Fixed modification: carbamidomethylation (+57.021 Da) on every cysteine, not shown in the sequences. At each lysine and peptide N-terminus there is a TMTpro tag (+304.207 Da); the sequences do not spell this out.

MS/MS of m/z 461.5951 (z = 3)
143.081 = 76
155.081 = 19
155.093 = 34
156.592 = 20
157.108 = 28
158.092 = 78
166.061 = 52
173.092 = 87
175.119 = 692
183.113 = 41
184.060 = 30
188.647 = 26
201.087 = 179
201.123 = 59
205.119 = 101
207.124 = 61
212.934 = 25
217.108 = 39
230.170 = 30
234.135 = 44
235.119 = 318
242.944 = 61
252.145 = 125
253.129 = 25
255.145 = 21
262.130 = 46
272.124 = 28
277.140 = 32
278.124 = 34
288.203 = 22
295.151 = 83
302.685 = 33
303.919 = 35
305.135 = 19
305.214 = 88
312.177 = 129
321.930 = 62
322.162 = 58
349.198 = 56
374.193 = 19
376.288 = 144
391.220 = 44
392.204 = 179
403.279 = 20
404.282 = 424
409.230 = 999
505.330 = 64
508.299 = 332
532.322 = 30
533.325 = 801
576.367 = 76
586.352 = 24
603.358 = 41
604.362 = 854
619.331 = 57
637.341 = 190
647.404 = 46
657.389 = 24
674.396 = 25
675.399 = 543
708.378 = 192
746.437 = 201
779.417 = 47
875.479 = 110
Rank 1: VEAAAEVPHR
Conf.: 0.99
PTMs: only the fixed ones
Formula: C54[13C]7H100N16[15N]2O18
Calculated monoisotopic mass: 1381.7639 Da
Backbone bonds with an ion: 9 of 9
Marked peaks:
143.081 = 76 internal AA
155.081 = 19 ?
155.093 = 34 ?
156.592 = 20 y2²⁺
157.108 = 28 y1-H2O
158.092 = 78 y1-NH3
166.061 = 52 ?
173.092 = 87 internal EA-CO
175.119 = 692 y1
183.113 = 41 ?
184.060 = 30 ?
188.647 = 26 ?
201.087 = 179 internal EA
201.123 = 59 ?
205.119 = 101 y3²⁺
207.124 = 61 internal PH-CO
212.934 = 25 ?
217.108 = 39 ?
230.170 = 30 ?
234.135 = 44 ?
235.119 = 318 internal PH
242.944 = 61 ?
252.145 = 125 ?
253.129 = 25 ?
255.145 = 21 ?
262.130 = 46 ?
272.124 = 28 internal EAA
277.140 = 32 ?
278.124 = 34 ?
288.203 = 22 ?
295.151 = 83 y2-NH3
302.685 = 33 ?
303.919 = 35 ?
305.135 = 19 ?
305.214 = 88 intact tag
312.177 = 129 y2
321.930 = 62 ?
322.162 = 58 ?
349.198 = 56 ?
374.193 = 19 ?
376.288 = 144 a1
391.220 = 44 y3-H2O
392.204 = 179 y3-NH3
403.279 = 20 ?
404.282 = 424 b1
409.230 = 999 y3
505.330 = 64 a2
508.299 = 332 y4
532.322 = 30 ?
533.325 = 801 b2
576.367 = 76 a3
586.352 = 24 b3-H2O
603.358 = 41 ?
604.362 = 854 b3
619.331 = 57 y5-H2O
637.341 = 190 y5
647.404 = 46 a4
657.389 = 24 b4-H2O
674.396 = 25 ?
675.399 = 543 b4
708.378 = 192 y6
746.437 = 201 b5
779.417 = 47 y7
875.479 = 110 b6

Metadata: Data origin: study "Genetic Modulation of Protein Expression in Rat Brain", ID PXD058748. Sample: Rattus norvegicus. Recorded for this sample: material: whole brain. Peptides were produced with trypsin as the protease. Fragment spectra were generated by HCD and measured on Orbitrap Fusion.